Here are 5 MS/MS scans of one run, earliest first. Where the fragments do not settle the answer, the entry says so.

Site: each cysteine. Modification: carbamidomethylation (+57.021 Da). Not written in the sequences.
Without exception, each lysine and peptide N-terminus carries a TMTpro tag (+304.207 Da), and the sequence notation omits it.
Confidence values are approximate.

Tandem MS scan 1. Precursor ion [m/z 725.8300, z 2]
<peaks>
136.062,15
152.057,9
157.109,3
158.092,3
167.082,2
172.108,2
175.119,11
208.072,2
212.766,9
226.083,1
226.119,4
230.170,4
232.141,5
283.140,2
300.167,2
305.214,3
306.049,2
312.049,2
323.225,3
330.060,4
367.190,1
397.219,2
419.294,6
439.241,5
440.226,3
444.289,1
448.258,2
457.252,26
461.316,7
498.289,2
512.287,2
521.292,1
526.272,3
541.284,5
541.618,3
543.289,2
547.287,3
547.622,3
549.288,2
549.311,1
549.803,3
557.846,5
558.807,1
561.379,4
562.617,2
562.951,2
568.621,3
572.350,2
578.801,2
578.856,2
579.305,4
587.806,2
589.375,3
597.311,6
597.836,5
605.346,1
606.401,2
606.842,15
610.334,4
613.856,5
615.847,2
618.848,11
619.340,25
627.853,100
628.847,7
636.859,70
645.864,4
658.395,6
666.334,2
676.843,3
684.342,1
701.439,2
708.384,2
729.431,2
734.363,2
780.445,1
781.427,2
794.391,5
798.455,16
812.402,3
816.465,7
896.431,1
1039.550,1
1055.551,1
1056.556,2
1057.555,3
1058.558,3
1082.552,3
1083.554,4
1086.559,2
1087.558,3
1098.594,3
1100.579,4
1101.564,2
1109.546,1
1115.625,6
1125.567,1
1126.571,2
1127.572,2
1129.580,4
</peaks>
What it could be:
- RGAS(ph)AS(ph)PQGR (very likely, 95%)
Elemental formula: C46[13C]7H94N18[15N]2O23P2; Calculated mass: 1449.6451 Da; Protein: Serine/arginine repetitive matrix protein 1 (Srrm1, Q52KI8); Residues: 720-729
Fragment annotation: y4 = 457.25, y1 = 175.12, b1 = 461.32, b4-H3PO4 = 658.40, y6-H3PO4 = 597.31, y2 = 232.14, y4-H2O = 439.24, a3 = 561.38, intact tag = 305.21, y5-H3PO4 = 526.27, y1-NH3 = 158.09, b3 = 589.38, parent-H3PO4(2+) = 676.84, y1-H2O = 157.11, y4-NH3 = 440.23, b5-H3PO4 = 729.43, b3-NH3 = 572.35, b6-H3PO4 = 896.43

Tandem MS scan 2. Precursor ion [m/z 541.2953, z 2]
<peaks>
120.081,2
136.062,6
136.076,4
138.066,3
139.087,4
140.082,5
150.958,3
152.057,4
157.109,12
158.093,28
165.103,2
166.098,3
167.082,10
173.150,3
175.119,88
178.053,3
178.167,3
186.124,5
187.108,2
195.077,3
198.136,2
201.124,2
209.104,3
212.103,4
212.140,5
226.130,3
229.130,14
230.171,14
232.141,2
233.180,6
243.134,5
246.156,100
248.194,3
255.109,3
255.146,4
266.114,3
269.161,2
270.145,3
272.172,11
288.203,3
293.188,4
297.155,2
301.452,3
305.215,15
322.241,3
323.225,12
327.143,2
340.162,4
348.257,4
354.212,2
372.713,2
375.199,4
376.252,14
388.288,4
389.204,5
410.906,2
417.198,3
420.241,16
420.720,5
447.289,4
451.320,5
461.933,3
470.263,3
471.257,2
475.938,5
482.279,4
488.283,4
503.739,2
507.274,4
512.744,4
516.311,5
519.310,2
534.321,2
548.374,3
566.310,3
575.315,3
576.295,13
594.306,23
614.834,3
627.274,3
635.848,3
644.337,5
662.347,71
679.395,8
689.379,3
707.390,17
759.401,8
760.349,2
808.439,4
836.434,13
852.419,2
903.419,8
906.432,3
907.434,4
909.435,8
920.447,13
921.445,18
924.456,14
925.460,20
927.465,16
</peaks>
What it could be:
- DSSLEAR (long shot, 30%)
- none of these (likely, 70%)
Fragment annotation: y2 = 246.16, y1 = 175.12, y6 = 662.35, y1-NH3 = 158.09, b3 = 594.31, b4 = 707.39, b1 = 420.24, intact tag = 305.22, y2-NH3 = 229.13, b3-H2O = 576.30, b5 = 836.43, y1-H2O = 157.11, a4 = 679.40, y6-H2O = 644.34, LE internal = 243.13, y4 = 488.28, a5 = 808.44, b2 = 507.27, y3 = 375.20, b4-H2O = 689.38, SSLE internal = 417.20, a3 = 566.31, y5 = 575.32, y4-NH3 = 471.26, SL internal = 201.12

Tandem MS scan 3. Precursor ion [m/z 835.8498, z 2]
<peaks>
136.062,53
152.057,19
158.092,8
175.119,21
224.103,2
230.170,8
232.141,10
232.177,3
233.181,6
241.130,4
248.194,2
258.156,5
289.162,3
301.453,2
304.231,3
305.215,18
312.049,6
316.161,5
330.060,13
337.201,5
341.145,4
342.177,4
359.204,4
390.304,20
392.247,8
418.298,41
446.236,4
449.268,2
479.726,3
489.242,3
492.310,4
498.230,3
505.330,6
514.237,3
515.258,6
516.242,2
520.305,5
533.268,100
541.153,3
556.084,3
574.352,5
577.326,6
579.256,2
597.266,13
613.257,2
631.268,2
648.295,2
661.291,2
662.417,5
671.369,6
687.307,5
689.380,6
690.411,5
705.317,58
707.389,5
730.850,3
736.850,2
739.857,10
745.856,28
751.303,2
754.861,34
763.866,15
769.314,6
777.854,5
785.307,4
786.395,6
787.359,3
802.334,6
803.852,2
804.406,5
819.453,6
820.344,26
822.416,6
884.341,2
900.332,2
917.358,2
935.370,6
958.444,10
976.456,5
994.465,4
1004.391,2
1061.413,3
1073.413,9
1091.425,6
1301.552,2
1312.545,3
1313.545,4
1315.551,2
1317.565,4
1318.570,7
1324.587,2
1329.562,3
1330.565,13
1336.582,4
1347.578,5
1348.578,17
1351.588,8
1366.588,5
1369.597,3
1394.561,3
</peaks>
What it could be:
- LSS(ph)DDGDSSTM(ox)R (near certain, 99%)
Elemental formula: C55[13C]7H105N16[15N]2O31PS; Calculated mass: 1669.6827 Da; Protein: Nipped-B-like protein (Nipbl, Q6KCD5); Residues: 254-265
Fragment annotation: y5-CH4SO = 533.27, y7-CH4SO = 705.32, b1 = 418.30, y8-CH4SO = 820.34, y1 = 175.12, a1 = 390.30, intact tag = 305.22, y5 = 597.27, y1-NH3 = 158.09, b2 = 505.33, y7 = 769.31, y9-CH4SO = 935.37, b4-H3PO4 = 689.38, b5-H3PO4 = 804.41, b3-H3PO4 = 574.35, y2-CH4SO = 258.16, b7-H3PO4 = 976.46, y3-CH4SO = 359.20, y4-CH4SO = 446.24, b4 = 787.36, y6-CH4SO = 648.30, y7-H2O = 751.30, y5-H2O = 579.26, parent-CH4SO(2+) = 803.85, y8 = 884.34

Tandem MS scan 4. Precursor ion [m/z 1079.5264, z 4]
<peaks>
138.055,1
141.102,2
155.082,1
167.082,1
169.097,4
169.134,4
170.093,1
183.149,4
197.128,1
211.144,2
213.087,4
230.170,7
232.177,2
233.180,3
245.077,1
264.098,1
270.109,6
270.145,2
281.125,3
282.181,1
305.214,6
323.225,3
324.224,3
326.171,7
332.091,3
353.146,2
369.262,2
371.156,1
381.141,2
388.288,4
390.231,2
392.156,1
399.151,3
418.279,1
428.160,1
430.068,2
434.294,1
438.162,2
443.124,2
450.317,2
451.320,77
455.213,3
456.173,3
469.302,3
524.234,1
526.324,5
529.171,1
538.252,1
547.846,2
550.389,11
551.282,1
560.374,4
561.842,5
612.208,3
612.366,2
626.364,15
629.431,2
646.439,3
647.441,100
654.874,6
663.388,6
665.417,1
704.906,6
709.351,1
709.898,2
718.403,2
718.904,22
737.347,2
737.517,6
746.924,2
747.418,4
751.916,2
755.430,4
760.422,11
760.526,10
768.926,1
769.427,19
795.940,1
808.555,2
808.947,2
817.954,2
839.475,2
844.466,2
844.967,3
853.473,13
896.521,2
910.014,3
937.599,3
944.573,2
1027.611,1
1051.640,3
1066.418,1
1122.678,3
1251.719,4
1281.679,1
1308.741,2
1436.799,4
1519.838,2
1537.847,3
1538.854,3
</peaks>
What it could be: unidentified

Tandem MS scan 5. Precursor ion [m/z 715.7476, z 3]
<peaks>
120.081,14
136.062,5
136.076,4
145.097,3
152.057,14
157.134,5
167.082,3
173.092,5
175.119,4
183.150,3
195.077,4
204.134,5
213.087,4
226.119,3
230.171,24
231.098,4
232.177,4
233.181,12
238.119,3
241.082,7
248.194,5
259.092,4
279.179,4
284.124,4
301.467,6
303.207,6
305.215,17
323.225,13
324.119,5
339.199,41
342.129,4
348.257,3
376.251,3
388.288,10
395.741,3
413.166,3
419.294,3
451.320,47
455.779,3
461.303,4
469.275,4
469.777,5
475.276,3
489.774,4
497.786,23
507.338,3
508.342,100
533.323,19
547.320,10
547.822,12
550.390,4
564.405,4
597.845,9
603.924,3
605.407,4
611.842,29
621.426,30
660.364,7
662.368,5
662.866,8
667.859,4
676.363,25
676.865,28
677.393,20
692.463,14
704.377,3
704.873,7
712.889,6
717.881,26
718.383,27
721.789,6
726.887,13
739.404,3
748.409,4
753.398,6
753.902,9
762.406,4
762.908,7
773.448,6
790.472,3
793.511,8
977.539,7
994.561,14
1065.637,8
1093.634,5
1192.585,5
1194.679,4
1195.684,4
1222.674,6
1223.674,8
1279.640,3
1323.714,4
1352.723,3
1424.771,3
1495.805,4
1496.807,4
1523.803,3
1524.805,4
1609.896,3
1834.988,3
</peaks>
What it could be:
- RTDIFGVEETAIGK as its M+1 isotope (very likely, 90%)
Elemental formula: C83[13C]14H160N20[15N]4O29; Calculated mass: 2143.2134 Da
Fragment annotation: y2 = 508.34, y1 = 451.32, b3(2+) = 339.20, y3 = 621.43, b8(2+) = 611.84, b9(2+) 13C = 676.87, b10-H2O(2+) 13C = 718.38, b10-H2O(2+) = 717.88, b9(2+) = 676.36, b6(2+) = 497.79, b3 = 677.39, intact tag = 305.22, imm(F) = 120.08, y4 = 692.46, b6 = 994.56, b10(2+) = 726.89, b7(2+) 13C = 547.82, b7(2+) = 547.32, b11-H2O(2+) 13C = 753.90, a7 = 1065.64, y5 = 793.51, b8 13C = 1223.67, b3-NH3 = 660.36, b11(2+) 13C = 762.91, b6-NH3 = 977.54, EE-H2O internal = 241.08, b8 = 1222.67, b11-H2O(2+) = 753.40, b4-NH3 = 773.45, b7 = 1093.63, TA internal = 173.09, b5(2+) 13C = 469.78, ET-H2O internal = 213.09, b11 13C = 1524.81, a8 13C = 1195.68, EE internal = 259.09, a11 13C = 1496.81, a11 = 1495.81, ET internal = 231.10, b11(2+) = 762.41, b5(2+) = 469.28, a8 = 1194.68, b4(2+) = 395.74, b11 = 1523.80, TA-CO internal = 145.10, b4 = 790.47

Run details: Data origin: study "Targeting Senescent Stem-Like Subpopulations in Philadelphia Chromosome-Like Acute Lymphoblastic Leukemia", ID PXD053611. Species of origin: Mus musculus. Sample conditions: run type: fraction series; material: leukemia cells from xenograft; health: CRLF2-rearranged Ph-like B-cell acute lymphoblastic leukemia; treatment: ruxolitinib in vivo; extract: TiO2 phosphopeptide enrichment; mixed channels: ruxolitinib 0, 3, 7, 28, 56 days in two xenograft models; fraction: 12. The peptides come from proteins digested with trypsin. Instrument: Q Exactive HF (fragmentation by HCD).